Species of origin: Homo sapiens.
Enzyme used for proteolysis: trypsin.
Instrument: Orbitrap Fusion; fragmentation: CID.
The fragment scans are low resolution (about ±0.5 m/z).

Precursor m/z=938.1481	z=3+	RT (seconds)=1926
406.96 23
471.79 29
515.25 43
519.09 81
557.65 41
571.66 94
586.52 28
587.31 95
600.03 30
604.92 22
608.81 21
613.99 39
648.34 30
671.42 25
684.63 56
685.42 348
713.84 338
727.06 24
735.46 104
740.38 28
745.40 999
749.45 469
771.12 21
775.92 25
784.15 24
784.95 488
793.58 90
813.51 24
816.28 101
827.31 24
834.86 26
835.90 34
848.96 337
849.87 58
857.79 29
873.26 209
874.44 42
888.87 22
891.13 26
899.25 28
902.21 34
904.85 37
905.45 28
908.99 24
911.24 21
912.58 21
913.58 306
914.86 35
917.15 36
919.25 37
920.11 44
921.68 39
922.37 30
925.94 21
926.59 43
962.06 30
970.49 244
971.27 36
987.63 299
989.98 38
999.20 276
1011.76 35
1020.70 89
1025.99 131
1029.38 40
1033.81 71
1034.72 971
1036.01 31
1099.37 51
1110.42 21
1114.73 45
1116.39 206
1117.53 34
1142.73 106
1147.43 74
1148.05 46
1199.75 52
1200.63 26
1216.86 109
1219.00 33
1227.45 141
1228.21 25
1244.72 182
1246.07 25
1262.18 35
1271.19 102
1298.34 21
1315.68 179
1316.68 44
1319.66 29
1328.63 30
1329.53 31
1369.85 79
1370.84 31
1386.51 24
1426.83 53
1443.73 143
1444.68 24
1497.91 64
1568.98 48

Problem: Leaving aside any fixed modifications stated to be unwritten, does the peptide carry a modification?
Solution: Yes, the peptide carries a TMT 6/10/11-plex tag on the N-terminus, a TMT 6/10/11-plex tag on K1, acetylation on K8 and carbamidomethylation on C19.

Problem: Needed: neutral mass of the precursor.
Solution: Taking the proton mass 1.00728 off the m/z and then multiplying by 3 gives 2811.422 Da.

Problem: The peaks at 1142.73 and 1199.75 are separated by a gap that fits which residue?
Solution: Observed difference: 57.02. Matching residue: glycine (G). Residue mass: 57.02.

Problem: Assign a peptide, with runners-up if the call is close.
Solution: (+229.16)-K(+229.16)PEESLGK(+42.01)GAAQENGAPEC(+57.02)SPR
Confidence: 99%

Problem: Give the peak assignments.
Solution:
* 745.40 = y6
* 1034.72 = b16^2
* 784.95 = b11^2
* 749.45 = b10^2
* 685.42 = b8^2
* 848.96 = b12^2
* 913.58 = b13^2
* 987.63 = y9
* 999.20 = b15^2
* 970.49 = b14^2 or y9-NH3
* 873.26 = y8
* 1116.39 = y10
* 1244.72 = y11
* 1315.68 = y12
* 1443.73 = y14
* 1227.45 = b19^2 or y11-NH3
* 1025.99 = b16-H2O^2 or b16-NH3^2
* 1142.73 = b6
* 1271.19 = b20^2
* 816.28 = y7
* 587.31 = b1
* 519.09 = y4
* 1369.85 = b8
* 1497.91 = b10
* 684.63 = b2
* 1426.83 = b9
* 1199.75 = b7
* 1568.98 = b11
* 1316.68 = y12 isotope
* 874.44 = y8 isotope
* 835.90 = y16^2
* 1117.53 = y10 isotope
* 1370.84 = b8 isotope
* 648.34 = y5
* 1200.63 = b7 isotope
* 813.51 = b3
* 1444.68 = y14 isotope

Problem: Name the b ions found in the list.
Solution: b1, b2, b3, b6, b7, b8, b9, b10, b11, b12, b13, b15, b16 and b20.

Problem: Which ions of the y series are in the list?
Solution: y4, y5, y6, y7, y8, y9, y10, y11, y12, y14 and y16.